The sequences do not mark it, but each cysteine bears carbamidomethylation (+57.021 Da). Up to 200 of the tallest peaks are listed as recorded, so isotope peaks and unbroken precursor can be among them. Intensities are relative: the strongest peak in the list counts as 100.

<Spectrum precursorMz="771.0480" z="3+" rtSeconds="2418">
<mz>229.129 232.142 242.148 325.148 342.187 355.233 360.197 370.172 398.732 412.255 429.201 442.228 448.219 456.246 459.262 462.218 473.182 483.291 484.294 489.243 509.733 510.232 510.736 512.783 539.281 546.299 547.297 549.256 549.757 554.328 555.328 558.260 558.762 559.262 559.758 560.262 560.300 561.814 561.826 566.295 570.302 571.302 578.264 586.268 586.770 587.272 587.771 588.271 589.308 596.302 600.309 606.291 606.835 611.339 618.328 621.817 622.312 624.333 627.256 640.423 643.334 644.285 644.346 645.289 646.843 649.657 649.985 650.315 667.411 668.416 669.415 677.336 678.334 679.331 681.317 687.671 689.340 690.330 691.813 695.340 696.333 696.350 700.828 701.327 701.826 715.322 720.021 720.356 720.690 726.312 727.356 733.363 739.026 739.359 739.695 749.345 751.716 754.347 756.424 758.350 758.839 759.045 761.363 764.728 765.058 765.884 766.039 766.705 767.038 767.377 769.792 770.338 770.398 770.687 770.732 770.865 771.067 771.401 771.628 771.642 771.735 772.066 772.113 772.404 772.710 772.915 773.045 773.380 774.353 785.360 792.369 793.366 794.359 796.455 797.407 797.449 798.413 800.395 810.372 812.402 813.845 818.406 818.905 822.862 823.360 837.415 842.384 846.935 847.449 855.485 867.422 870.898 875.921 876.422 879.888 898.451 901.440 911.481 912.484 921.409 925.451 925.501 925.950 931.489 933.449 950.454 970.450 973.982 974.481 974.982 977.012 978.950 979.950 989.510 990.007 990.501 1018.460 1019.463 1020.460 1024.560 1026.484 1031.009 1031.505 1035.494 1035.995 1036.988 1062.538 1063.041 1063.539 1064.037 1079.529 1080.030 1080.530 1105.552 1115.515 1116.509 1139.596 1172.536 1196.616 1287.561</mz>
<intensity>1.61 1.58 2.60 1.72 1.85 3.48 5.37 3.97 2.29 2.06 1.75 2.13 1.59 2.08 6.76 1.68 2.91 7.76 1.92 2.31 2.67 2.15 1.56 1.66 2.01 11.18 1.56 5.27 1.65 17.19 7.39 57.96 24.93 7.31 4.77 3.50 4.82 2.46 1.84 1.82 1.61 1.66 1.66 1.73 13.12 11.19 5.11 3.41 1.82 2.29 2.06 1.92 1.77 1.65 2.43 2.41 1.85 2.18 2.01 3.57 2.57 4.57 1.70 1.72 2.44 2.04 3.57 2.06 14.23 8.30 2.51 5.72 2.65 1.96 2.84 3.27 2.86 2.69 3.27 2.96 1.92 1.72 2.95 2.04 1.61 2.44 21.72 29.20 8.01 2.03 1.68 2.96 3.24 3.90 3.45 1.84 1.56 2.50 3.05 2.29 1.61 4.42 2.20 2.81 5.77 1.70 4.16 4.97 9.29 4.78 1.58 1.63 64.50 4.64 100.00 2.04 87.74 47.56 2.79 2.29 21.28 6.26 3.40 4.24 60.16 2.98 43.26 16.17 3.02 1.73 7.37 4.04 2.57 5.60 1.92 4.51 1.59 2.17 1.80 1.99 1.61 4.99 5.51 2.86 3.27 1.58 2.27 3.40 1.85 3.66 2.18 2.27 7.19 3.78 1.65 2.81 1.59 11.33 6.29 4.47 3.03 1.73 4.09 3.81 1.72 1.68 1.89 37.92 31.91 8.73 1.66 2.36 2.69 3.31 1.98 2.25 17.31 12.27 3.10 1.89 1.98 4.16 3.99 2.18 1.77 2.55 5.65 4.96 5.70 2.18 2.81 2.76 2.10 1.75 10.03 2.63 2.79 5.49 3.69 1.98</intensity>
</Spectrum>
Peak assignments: y2 at 232.142, b2 at 242.148, y3-H2O at 342.187, b3 at 355.233, y3 at 360.197, b4 at 412.255, y4 at 459.262, b5 at 483.291, b5+i at 484.294, y9^2 at 509.733, y9^2+i at 510.232, y9^2+2i at 510.736, y5 at 546.299, y5+i at 547.297, y10-H2O^2 at 549.256, y10-H2O^2+i at 549.757, b6 at 554.328, b6+i at 555.328, y10^2 at 558.260, y10^2+i at 558.762, y10^2+2i at 559.262, y11-NH3^2 at 578.264, y11^2 at 586.770, y11^2+i at 587.272, y11^2+2i at 587.771, y11^2+3i at 588.271, y12^2 at 644.285, b7 at 667.411, b7+i at 668.416, b7+2i at 669.415, y6 at 677.336, y6+i at 678.334, y13^2 at 700.828, y13^2+i at 701.327, y13^2+2i at 701.826, y7-H2O at 774.353, y7 at 792.369, y7+i at 793.366, b8 at 796.455, y15^2 at 822.862, y15^2+i at 823.360, y16-NH3^2 at 870.898, b9 at 911.481, b9+i at 912.484, y8 at 921.409, y19^2 at 978.950, y9 at 1018.460, y9+i at 1019.463, y9+2i at 1020.460, b10 at 1024.560, y20-H2O^2 at 1026.484, y20^2 at 1035.494, y20^2+i at 1035.995, y10 at 1115.515, y10+i at 1116.509, b11 at 1139.596, y11 at 1172.536, b12 at 1196.616, y12 at 1287.561
Shortlist:
1. IQIGAAIEDLDGPPEDMSVQGR - 0.99
Chemical formula: C97H159N27O36S | Theoretical neutral mass: 2310.1162 Da | Precursor error: +2.6 ppm | Protein: Cell shape-determining protein MreB (mreB, A0A1G5AZ94) | Residues: 215-236 | Neutral mass: 2310.122 Da

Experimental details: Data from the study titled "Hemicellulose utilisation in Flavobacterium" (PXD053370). Derived from Flavobacterium sp. F52. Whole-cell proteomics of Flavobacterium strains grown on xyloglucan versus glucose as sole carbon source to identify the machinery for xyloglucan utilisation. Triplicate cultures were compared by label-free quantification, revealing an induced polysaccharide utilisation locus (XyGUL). Peptides were produced with trypsin as the protease. Acquisition was done on Orbitrap Fusion.